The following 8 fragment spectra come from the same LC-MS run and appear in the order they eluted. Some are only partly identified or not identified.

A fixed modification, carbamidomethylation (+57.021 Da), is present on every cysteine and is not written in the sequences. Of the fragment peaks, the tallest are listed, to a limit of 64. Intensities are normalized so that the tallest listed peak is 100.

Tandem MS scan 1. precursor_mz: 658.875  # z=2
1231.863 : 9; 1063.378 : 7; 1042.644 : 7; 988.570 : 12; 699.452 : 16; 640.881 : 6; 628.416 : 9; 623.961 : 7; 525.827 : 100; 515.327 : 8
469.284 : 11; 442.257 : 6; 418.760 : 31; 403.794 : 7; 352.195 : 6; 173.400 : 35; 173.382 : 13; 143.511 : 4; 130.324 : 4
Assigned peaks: no ion series assigned
Peptide call: unknown

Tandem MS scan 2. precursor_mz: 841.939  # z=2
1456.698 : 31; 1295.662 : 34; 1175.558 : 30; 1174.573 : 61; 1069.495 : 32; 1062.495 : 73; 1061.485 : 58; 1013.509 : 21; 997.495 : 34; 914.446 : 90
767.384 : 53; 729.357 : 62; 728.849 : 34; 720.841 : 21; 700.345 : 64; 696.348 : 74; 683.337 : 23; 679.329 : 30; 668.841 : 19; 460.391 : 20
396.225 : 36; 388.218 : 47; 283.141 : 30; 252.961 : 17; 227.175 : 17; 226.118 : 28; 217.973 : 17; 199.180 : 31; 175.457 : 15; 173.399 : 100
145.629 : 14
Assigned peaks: no ion series assigned
Peptide call: unassigned

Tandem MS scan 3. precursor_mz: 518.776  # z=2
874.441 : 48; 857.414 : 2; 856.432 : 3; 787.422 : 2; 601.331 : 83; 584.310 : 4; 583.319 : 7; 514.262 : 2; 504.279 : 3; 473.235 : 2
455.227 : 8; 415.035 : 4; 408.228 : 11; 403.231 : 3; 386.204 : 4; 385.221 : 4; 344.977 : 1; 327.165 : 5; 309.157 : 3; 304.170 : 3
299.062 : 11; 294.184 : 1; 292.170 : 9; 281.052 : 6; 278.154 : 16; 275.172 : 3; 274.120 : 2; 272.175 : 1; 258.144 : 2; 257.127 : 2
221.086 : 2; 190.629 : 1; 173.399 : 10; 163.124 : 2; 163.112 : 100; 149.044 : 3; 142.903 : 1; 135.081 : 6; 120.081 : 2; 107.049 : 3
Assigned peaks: no ion series assigned
Peptide call: unidentified

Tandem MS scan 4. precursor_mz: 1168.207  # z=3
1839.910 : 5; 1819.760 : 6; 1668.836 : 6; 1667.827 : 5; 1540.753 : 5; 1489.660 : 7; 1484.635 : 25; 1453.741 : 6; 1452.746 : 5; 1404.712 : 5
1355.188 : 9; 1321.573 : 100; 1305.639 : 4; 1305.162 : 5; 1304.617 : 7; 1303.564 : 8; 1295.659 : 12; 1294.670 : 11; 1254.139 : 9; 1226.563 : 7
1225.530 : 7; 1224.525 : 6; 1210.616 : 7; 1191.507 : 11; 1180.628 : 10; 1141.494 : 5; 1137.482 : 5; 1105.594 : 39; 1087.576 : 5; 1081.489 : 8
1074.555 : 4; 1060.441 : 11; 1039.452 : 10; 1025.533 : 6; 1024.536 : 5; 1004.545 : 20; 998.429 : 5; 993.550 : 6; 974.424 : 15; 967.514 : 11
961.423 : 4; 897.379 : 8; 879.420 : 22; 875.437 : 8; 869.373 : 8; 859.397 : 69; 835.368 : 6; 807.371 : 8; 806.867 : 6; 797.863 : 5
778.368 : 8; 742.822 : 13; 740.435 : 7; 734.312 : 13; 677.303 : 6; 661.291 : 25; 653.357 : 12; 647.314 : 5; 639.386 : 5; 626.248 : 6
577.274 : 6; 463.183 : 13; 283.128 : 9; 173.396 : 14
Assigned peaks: no ion series assigned
Peptide call: no peptide assigned

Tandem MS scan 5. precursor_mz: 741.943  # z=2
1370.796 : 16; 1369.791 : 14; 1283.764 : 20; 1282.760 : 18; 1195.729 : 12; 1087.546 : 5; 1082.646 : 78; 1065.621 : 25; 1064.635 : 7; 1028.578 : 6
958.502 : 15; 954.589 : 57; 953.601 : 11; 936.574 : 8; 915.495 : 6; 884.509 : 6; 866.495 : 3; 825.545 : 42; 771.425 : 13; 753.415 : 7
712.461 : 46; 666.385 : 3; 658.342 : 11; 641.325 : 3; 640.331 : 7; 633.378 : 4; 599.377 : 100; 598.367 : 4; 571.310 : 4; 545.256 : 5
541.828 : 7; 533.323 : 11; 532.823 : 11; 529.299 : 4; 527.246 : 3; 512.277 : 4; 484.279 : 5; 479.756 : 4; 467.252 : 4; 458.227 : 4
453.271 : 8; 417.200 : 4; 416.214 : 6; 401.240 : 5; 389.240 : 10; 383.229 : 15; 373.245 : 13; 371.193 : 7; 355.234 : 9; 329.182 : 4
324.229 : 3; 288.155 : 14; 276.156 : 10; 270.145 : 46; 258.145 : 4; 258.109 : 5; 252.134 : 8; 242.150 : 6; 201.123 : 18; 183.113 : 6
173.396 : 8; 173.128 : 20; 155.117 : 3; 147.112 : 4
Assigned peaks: no ion series assigned
Peptide call: unknown

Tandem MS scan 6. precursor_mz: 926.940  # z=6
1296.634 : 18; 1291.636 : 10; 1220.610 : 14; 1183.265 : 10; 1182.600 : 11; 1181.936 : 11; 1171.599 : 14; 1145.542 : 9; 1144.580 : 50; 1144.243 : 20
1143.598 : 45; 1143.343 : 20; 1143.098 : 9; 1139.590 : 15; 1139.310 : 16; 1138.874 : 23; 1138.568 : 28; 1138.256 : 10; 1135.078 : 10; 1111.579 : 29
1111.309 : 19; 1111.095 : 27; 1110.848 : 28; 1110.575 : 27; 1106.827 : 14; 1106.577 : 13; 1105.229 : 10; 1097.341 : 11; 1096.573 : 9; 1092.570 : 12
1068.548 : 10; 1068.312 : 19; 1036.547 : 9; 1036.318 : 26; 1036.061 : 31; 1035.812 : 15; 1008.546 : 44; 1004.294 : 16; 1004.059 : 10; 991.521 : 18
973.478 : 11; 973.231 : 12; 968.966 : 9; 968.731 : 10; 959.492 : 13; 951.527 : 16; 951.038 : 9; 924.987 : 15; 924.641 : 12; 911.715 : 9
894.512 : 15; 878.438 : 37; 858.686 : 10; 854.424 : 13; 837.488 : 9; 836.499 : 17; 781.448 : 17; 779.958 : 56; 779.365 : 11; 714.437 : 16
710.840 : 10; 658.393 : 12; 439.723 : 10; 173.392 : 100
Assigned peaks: no ion series assigned
Peptide call: unknown

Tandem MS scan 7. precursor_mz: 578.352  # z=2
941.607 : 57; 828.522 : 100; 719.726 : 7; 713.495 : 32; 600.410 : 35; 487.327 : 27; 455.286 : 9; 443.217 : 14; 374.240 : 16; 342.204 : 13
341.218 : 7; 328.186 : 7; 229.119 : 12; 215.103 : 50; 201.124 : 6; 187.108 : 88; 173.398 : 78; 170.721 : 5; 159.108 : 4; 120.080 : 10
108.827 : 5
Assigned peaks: no ion series assigned
Peptide call: unidentified

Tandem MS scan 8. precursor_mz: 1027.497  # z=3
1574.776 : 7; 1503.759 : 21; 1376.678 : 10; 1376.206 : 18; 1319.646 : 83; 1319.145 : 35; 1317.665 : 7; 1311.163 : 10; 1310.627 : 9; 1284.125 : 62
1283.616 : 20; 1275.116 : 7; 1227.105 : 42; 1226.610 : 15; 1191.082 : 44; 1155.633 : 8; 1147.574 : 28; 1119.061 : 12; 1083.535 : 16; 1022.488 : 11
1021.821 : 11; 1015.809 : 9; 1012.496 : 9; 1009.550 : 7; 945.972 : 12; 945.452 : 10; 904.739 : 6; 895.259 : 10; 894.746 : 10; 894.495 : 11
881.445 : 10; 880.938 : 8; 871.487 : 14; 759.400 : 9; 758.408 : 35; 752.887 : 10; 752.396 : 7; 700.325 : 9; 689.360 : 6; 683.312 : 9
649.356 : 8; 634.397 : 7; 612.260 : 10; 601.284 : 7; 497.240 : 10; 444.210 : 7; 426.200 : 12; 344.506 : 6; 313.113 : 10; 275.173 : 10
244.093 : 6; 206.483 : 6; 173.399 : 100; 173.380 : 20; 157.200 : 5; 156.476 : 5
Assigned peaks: no ion series assigned
Peptide call: unassigned

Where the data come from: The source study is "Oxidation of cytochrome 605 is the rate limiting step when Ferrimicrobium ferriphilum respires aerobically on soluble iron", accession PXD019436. Derived from Ferrimicrobium acidiphilum DSM 19497. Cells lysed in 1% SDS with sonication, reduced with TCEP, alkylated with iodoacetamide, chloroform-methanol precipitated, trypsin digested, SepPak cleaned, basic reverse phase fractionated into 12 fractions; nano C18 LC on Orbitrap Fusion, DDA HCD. Sample details: run type: fraction series; strain: DSM 19497; material: cells; fraction: basic reverse phase fraction 03. Proteins were proteolysed with trypsin. Instrument: Orbitrap Fusion; fragmentation: HCD.